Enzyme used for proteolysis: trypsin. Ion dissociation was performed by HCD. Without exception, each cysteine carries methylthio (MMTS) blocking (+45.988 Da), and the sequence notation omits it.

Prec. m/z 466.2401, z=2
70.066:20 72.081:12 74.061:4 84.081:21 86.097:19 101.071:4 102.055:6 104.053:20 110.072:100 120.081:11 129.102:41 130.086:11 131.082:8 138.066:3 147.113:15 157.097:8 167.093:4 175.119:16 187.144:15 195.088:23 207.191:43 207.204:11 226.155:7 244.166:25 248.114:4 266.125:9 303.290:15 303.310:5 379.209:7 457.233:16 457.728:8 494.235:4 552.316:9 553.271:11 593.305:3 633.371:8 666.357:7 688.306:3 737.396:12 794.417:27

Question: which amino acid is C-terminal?
Arginine, i.e. R.

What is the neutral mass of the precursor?
In daltons, 930.466, from (m/z − 1.00728) × 2.

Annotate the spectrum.
175.119 [y_1], 666.357 [y_6], 737.396 [y_7], 794.417 [y_8], 195.088 [b_2], 266.125 [b_3], 379.209 [b_4], 553.271 [b_6], 248.114 [b_3-H2O], 167.093 [a_2], 457.233 [prec-H2O 2+], 457.728 [prec-NH3 2+], 86.097 [immonium L/I], 110.072 [immonium H], 120.081 [immonium F]

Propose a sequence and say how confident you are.
HGAISSGFR
Confidence in the match: secure

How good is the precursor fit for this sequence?
The m/z calculates to 466.2409, so the error is -1.6 ppm.

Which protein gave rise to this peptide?
Trinucleotide repeat-containing gene 6A protein (Tnrc6a, Q3UHK8), residues 1492 to 1500.

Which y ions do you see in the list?
y1, y6, y7 and y8.

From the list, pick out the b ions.
b2, b3, b4 and b6.